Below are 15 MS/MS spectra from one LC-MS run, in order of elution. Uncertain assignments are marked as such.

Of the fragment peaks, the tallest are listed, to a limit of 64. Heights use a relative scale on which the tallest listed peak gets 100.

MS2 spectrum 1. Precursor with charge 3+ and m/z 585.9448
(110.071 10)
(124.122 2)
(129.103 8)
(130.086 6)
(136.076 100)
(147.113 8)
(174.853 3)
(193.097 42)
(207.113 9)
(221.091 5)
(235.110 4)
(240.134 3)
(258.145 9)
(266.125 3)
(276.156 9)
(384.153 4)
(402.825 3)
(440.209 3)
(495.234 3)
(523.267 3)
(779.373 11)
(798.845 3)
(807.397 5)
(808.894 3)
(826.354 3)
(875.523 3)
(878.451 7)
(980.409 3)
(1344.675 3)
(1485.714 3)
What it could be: {"GYYAGTAGHVSSETVEK": 0.90}
Source protein: IS200-type transposase (C498_02420, A0A384KMK6); Observed mass: 1754.813 Da; Order taken from the database: G1-Y2, A4-H9, S11-V15
Annotated peaks: 147.113: y1, 276.156: y2, 779.373: y7, 878.451: y8, 221.091: b2, 384.153: b3, 129.103: y1-H2O, 130.086: y1-NH3, 258.145: y2-H2O, 193.097: a2, 266.125: internal AGH, 110.071: immonium H, 136.076: immonium Y

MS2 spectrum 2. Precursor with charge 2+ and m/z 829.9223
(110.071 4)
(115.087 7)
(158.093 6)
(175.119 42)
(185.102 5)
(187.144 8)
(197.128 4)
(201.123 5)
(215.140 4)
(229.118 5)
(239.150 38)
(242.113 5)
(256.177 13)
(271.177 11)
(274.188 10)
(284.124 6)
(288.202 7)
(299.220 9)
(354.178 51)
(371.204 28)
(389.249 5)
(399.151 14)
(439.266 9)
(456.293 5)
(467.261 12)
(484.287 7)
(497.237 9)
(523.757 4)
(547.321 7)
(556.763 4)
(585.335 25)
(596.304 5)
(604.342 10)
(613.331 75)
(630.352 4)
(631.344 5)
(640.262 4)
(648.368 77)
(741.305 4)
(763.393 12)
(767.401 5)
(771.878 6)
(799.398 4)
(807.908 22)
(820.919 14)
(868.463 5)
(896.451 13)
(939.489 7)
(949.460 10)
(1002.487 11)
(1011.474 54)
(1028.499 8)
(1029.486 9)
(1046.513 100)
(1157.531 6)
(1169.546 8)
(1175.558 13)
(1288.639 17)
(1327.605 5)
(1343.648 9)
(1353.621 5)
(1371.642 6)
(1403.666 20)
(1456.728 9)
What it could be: {"VRDLEPGEDTGTTIR": 0.99}
Source protein: DNA gyrase subunit B (gyrB, D4GZ01); Observed mass: 1657.830 Da; Order taken from the database: V1-R2
Annotated peaks: 175.119: y1, 288.202: y2, 389.249: y3, 547.321: y5, 648.368: y6, 763.393: y7, 949.460: y9, 1046.513: y10, 523.757: y10^2+, 1175.558: y11, 1288.639: y12, 1403.666: y13, 256.177: b2, 371.204: b3, 484.287: b4, 613.331: b5, 767.401: b7, 896.451: b8, 1011.474: b9, 556.763: b10^2+, 1169.546: b11, 1371.642: b13, 158.093: y1-NH3, 271.177: y2-NH3, 630.352: y6-H2O, 631.344: y6-NH3, 1028.499: y10-H2O, 1029.486: y10-NH3, 771.878: y14-NH3^2+, 239.150: b2-NH3, 354.178: b3-NH3, 467.261: b4-NH3, 596.304: b5-NH3, 497.237: b9-H2O^2+, 1353.621: b13-H2O, 456.293: a4, 585.335: a5, 1343.648: a13, 820.919: precursor-H2O^2+, 187.144: internal TI-CO, 197.128: internal TI-H2O, 201.123: internal DL-CO, 215.140: internal TI, 229.118: internal DL, 284.124: internal EPG, 399.151: internal PGED

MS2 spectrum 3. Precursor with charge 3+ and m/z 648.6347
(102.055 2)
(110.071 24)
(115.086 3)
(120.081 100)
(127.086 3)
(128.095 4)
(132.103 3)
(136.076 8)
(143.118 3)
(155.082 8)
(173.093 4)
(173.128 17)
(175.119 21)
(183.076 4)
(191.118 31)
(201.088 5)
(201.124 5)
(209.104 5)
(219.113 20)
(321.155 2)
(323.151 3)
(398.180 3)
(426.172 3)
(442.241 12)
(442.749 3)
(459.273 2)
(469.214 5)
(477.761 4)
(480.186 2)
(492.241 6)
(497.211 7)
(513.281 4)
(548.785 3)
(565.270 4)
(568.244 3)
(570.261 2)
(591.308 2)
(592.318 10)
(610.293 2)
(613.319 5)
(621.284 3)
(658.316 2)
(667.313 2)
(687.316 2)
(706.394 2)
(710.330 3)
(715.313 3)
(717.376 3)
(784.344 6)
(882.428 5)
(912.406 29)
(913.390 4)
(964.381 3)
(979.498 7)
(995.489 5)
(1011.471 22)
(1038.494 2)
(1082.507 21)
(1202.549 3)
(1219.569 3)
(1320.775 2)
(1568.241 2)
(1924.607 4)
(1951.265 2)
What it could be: {"FAFASSNHAVGAYETTDR": 0.99}
Source protein: NAD-dependent glucose-6-phosphate dehydrogenase (azf, D4GS48); Observed mass: 1942.882 Da; Order taken from the database: F1-A2, F3-S6, G11-A12, T15-D17
Annotated peaks: 175.119: y1, 492.241: y4, 621.284: y5, 784.344: y6, 912.406: y8, 1011.471: y9, 1082.507: y10, 1219.569: y11, 610.293: y11^2+, 667.313: y12^2+, 219.113: b2, 1202.549: y11-NH3, 191.118: a2, 209.104: internal HA, 426.172: internal SSNH, 102.055: immonium E, 110.071: immonium H, 120.081: immonium F, 136.076: immonium Y

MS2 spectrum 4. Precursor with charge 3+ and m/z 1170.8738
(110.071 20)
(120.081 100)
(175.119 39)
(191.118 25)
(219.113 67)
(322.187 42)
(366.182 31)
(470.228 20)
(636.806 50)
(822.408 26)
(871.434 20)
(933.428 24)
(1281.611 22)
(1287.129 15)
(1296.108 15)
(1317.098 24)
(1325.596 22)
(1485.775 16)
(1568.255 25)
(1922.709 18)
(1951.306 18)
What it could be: {"FAFASSNHAVGAYETTDRTPDMYRPHHEFR": 0.90}
Source protein: NAD-dependent glucose-6-phosphate dehydrogenase (azf, D4GS48); Observed mass: 3509.600 Da; Order taken from the database: F1-A2, A4-A9, V10-D17, R18-D21, M22-R24, P25-E28
Annotated peaks: 175.119: y1, 322.187: y2, 822.408: y6, 636.806: y9^2+, 871.434: y13^2+, 219.113: b2, 366.182: b3, 933.428: b9, 191.118: a2, 110.071: immonium H, 120.081: immonium F

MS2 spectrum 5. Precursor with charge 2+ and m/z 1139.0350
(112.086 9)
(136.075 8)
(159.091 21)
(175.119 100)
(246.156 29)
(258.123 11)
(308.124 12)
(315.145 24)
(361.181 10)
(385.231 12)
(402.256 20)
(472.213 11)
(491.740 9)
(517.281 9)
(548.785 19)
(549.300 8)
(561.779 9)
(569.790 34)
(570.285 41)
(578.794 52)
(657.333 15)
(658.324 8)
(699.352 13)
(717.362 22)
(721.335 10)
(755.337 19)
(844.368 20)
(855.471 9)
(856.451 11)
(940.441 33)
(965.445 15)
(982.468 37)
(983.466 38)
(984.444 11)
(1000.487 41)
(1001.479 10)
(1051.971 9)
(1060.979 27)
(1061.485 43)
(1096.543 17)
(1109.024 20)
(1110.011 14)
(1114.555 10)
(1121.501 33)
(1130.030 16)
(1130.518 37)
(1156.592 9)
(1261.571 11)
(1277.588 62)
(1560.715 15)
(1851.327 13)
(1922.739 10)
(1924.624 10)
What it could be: {"WAGVSGYVEGDPADAERDARR": 0.90}
Observed mass: 2276.055 Da; Order taken from the database: W1-A2, V4-Y7, V8-D11, P12-R17, A19-R20
Annotated peaks: 175.119: y1, 402.256: y3, 517.281: y4, 1156.592: y10, 578.794: y10^2+, 258.123: b2, 315.145: b3, 721.335: b7, 1121.501: b11, 1051.971: b20^2+, 385.231: y3-NH3, 856.451: y7-NH3, 569.790: y10-H2O^2+, 570.285: y10-NH3^2+, 1001.479: y19-H2O^2+, 1130.030: precursor-H2O^2+, 1130.518: precursor-NH3^2+, 308.124: internal SGY, 472.213: internal DAER, 112.086: immonium R-NH3, 136.075: immonium Y, 159.091: immonium W

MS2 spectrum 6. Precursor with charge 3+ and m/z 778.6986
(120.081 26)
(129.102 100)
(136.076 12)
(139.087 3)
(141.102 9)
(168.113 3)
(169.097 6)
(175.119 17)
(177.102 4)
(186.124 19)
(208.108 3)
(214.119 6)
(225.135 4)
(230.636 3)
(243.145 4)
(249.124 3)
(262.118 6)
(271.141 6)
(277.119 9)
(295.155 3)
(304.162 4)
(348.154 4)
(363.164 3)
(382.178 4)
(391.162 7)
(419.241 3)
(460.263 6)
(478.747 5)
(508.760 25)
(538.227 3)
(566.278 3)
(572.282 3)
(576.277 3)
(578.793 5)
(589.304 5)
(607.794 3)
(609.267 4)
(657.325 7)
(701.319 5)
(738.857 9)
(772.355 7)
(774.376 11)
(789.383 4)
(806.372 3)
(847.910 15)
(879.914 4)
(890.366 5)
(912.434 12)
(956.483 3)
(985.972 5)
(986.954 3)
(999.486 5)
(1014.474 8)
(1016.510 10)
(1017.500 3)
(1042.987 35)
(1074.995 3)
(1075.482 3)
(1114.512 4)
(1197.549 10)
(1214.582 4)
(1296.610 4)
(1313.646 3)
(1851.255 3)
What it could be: {"GKGGFEFAYVM[+15.9949]DNLAEERER": 0.99}
Observed mass: 2333.074 Da; Order taken from the database: G1-K2, G4-E6, A8-M11, N13-L14, A15-E16
Annotated peaks: 175.119: y1, 304.162: y2, 460.263: y3, 230.636: y3^2+, 589.304: y4, 295.155: y4^2+, 789.383: y6, 1016.510: y8, 508.760: y8^2+, 566.278: y9^2+, 806.372: y13^2+, 879.914: y14^2+, 1074.995: y18^2+, 186.124: b2, 243.145: b3, 576.277: b6, 572.282: y4-NH3, 701.319: y5-NH3, 772.355: y6-NH3, 999.486: y8-NH3, 1114.512: y9-NH3, 1214.582: y10-CH4SO, 1313.646: y11-CH4SO, 774.376: y13-CH4SO^2+, 847.910: y14-CH4SO^2+, 1042.987: y18-CH4SO^2+, 168.113: b2-H2O, 169.097: b2-NH3, 225.135: b3-H2O, 262.118: internal GGF, 348.154: internal EFA, 382.178: internal FAY, 391.162: internal GGFE, 120.081: immonium F, 136.076: immonium Y

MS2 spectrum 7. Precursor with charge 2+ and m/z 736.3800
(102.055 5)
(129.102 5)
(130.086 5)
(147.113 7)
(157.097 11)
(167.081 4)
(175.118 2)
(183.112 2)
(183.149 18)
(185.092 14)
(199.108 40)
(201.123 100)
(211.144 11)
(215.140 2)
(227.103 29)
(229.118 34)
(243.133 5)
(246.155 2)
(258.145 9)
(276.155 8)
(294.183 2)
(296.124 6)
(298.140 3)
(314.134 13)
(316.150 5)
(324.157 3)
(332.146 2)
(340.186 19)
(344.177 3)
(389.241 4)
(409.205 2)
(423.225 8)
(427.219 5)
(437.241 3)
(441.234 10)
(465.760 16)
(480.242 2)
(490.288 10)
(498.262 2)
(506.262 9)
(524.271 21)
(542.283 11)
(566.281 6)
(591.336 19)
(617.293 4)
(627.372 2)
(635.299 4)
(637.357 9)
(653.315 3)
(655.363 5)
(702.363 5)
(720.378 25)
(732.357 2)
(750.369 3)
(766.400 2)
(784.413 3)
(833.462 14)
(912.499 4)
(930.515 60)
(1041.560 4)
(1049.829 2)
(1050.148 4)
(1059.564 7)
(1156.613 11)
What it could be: {"DLSPEPIETTIEK": 0.99}
Source protein: Amidohydrolase (JK351_18195, A0A8T5CFY2); Observed mass: 1470.745 Da; Order taken from the database: D1-L2
Annotated peaks: 147.113: y1, 276.155: y2, 389.241: y3, 490.288: y4, 591.336: y5, 720.378: y6, 833.462: y7, 930.515: y8, 465.760: y8^2+, 1059.564: y9, 1156.613: y10, 229.118: b2, 316.150: b3, 129.102: y1-H2O, 130.086: y1-NH3, 258.145: y2-H2O, 702.363: y6-H2O, 912.499: y8-H2O, 298.140: b3-H2O, 201.123: a2, 157.097: internal SP-CO, 167.081: internal SP-H2O, 183.149: internal PI-CO, 185.092: internal SP, 199.108: internal PE-CO, 211.144: internal PI, 215.140: internal TI, 227.103: internal PE, 243.133: internal IE, 296.124: internal SPE-H2O, 314.134: internal SPE, 324.157: internal PEP, 332.146: internal ETT, 340.186: internal EPI, 427.219: internal LSPE, 437.241: internal PEPI, 441.234: internal PIET, 542.283: internal PIETT, 566.281: internal PEPIE, 655.363: internal PIETTI, 102.055: immonium E

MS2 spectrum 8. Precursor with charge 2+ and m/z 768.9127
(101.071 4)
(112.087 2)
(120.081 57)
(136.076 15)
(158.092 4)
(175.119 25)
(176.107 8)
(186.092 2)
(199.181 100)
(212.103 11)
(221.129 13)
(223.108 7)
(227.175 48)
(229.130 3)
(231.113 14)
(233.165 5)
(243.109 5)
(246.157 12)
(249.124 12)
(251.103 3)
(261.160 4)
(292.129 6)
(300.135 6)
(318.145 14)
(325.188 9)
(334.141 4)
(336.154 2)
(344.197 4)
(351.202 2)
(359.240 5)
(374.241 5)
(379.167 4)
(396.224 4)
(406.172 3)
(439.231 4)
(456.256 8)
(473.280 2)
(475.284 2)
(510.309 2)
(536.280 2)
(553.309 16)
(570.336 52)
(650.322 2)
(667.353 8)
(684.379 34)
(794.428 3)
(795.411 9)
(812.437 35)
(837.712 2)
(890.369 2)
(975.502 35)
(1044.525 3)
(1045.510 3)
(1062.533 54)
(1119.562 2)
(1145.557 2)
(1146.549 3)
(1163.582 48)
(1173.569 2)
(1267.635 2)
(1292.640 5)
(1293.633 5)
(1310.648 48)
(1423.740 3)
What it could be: {"LIFTSYQNPNLAR": 0.99}
Source protein: AbrB/MazE/SpoVT family DNA-binding domain-containing protein (FQA18_03420, A0A558GDY4); Observed mass: 1535.811 Da; Order taken from the database: none
Annotated peaks: 175.119: y1, 246.157: y2, 359.240: y3, 473.280: y4, 570.336: y5, 684.379: y6, 812.437: y7, 975.502: y8, 1062.533: y9, 1163.582: y10, 1310.648: y11, 1423.740: y12, 227.175: b2, 374.241: b3, 158.092: y1-NH3, 229.130: y2-NH3, 456.256: y4-NH3, 553.309: y5-NH3, 667.353: y6-NH3, 795.411: y7-NH3, 1044.525: y9-H2O, 1045.510: y9-NH3, 1146.549: y10-NH3, 1292.640: y11-H2O, 1293.633: y11-NH3, 199.181: a2, 212.103: internal NP, 221.129: internal FT-CO, 223.108: internal SY-CO, 231.113: internal FT-H2O, 233.165: internal IF-CO, 243.109: internal QN, 249.124: internal FT, 251.103: internal SY, 261.160: internal IF, 292.129: internal YQ, 318.145: internal FTS-H2O, 325.188: internal PNL, 336.154: internal FTS, 396.224: internal PNLA, 406.172: internal YQN, 439.231: internal NPNL, 101.071: immonium Q, 112.087: immonium R-NH3, 120.081: immonium F, 136.076: immonium Y

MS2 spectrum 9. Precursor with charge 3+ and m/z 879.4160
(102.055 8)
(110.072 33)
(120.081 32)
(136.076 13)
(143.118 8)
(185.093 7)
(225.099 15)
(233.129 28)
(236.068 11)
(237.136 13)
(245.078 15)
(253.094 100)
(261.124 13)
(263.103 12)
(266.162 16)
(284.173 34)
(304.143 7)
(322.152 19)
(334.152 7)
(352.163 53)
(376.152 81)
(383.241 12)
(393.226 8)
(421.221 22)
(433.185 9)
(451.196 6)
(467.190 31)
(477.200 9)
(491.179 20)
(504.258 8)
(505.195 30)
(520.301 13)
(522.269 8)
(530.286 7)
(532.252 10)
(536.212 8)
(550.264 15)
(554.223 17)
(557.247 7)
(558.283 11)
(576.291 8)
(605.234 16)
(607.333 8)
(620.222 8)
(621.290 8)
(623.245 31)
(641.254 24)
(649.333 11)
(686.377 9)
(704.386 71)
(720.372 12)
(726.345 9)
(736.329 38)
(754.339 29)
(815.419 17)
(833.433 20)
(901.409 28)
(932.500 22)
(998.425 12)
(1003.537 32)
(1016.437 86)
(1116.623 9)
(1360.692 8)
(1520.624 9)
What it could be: {"DHVDSSLFDPYDELAVEPSHVHK": 0.99}
Source protein: Metal-binding protein (FQA18_15175, A0A558G7V1); Observed mass: 2635.226 Da; Order taken from the database: D1-H2, D12-E13, H22-K23
Annotated peaks: 284.173: y2, 383.241: y3, 520.301: y4, 607.333: y5, 704.386: y6, 833.433: y7, 932.500: y8, 1003.537: y9, 1116.623: y10, 1360.692: y12, 253.094: b2, 352.163: b3, 467.190: b4, 554.223: b5, 641.254: b6, 754.339: b7, 901.409: b8, 1016.437: b9, 557.247: b10^2+, 1520.624: b13, 266.162: y2-H2O, 686.377: y6-H2O, 815.419: y7-H2O, 334.152: b3-H2O, 536.212: b5-H2O, 623.245: b6-H2O, 736.329: b7-H2O, 998.425: b9-H2O, 225.099: a2, 726.345: a7, 185.093: internal PS, 233.129: internal PY-CO, 237.136: internal HV, 245.078: internal DE, 261.124: internal PY, 263.103: internal FD, 304.143: internal PSH-H2O, 322.152: internal PSH, 376.152: internal DPY, 421.221: internal PSHV, 451.196: internal EPSH, 491.179: internal DPYD, 505.195: internal PYDE, 558.283: internal PSHVH, 102.055: immonium E, 110.072: immonium H, 120.081: immonium F, 136.076: immonium Y

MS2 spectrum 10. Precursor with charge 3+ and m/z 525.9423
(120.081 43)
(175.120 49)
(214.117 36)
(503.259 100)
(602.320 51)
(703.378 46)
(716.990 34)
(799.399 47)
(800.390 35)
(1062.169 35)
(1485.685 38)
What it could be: {"VNIEGFVNTVEQAR": 0.90}
Observed mass: 1574.805 Da; Order taken from the database: V1-N2, I3-N8, E11-A13
Annotated peaks: 175.120: y1, 503.259: y4, 602.320: y5, 703.378: y6, 214.117: b2, 799.399: y7-H2O, 800.390: y7-NH3, 120.081: immonium F

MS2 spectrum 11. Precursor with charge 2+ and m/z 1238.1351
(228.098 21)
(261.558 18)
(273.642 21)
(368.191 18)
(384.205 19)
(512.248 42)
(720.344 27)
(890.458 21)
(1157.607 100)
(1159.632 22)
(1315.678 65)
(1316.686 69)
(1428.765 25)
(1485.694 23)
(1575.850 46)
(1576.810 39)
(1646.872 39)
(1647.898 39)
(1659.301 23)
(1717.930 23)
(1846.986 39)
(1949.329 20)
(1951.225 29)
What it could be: {"SGTVGAGVEAAFLGTPAVAVSSYHAR": 0.90}
Source protein: 5'-nucleotidase SurE (surE, A0A8T5CGC0); Observed mass: 2474.256 Da; Order taken from the database: S1-E9, G14-T15, P16-V18, A19-V20, S21-R26
Annotated peaks: 720.344: y6, 890.458: y8, 1157.607: y11, 1315.678: y13, 1428.765: y14, 1575.850: y15, 1646.872: y16, 1717.930: y17, 228.098: b3-H2O, 512.248: b7-H2O, 1316.686: y13 iso1

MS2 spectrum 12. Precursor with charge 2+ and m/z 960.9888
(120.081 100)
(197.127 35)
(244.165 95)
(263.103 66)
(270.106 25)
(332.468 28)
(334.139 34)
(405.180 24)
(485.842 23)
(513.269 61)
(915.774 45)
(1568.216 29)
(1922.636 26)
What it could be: {"FDFAAAQGLTSVVTPGDPK": 0.60, "something unlisted": 0.40}
Observed mass: 1919.963 Da
Annotated peaks: 244.165: y2, 513.269: y5, 263.103: b2, 270.106: internal PGD, 334.139: internal DFA, 405.180: internal DFAA, 120.081: immonium F

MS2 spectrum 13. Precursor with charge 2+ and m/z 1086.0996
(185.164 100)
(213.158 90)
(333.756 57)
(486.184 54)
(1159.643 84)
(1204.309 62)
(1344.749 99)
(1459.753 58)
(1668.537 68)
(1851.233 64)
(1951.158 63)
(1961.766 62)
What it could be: {"LVIDGTLDGKDDTSNILILR": 0.60, "something unlisted": 0.40}
Observed mass: 2170.185 Da
Annotated peaks: 1159.643: y10, 1344.749: y12, 1459.753: y13, 213.158: b2, 185.164: a2

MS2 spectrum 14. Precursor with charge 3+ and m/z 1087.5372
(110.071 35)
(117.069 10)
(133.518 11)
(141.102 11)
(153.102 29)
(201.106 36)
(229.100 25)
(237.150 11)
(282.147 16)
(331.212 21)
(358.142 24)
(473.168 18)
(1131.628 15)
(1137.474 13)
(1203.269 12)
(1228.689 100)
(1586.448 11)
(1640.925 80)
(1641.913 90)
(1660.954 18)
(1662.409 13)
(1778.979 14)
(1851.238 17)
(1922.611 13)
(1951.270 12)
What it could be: {"AGAPM[+15.9949]EDMEFIQFHPTTLPSTGVLITEGVR": 0.30, "AGAPMEDM[+15.9949]EFIQFHPTTLPSTGVLITEGVR": 0.30, "something unlisted": 0.40}
Observed mass: 3259.590 Da
Annotated peaks under the best match: 331.212: y3, 1131.628: y11, 1228.689: y12, 1640.925: y16, 110.071: immonium H

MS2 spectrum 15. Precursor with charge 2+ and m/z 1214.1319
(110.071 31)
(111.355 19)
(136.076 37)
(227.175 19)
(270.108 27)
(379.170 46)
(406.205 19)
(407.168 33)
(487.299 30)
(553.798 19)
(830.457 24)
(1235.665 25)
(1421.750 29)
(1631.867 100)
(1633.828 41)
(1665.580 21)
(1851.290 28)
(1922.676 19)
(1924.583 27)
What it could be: {"ILYPGDHPLGELYETIEAQLR": 0.90}
Observed mass: 2426.249 Da; Order taken from the database: Y3-P4, G5-H7, P8-L9, G10-E11, L12-E14, T15-R21
Annotated peaks: 830.457: y7, 1235.665: y10, 1421.750: y12, 1631.867: y14, 227.175: b2, 487.299: b4, 270.108: internal PGD, 407.168: internal PGDH, 110.071: immonium H, 136.076: immonium Y

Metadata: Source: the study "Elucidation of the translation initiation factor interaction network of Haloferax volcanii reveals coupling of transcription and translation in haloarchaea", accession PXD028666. Sample source (organism): Haloferax volcanii. Nickel-chelating Sepharose affinity eluates dialyzed, trypsin digested, C18 desalted; nanoLC on 50 cm C18 column, Orbitrap Velos Pro, data-dependent CID or HCD MS/MS; Proteome Discoverer SEQUEST search. Recorded for this sample: material: cytoplasmic extract, nickel affinity eluate; extract: His6-tag co-affinity isolation, tryptic digest. Digest: trypsin. The fragmentation method was HCD, and the measurements were made on LTQ Orbitrap Velos.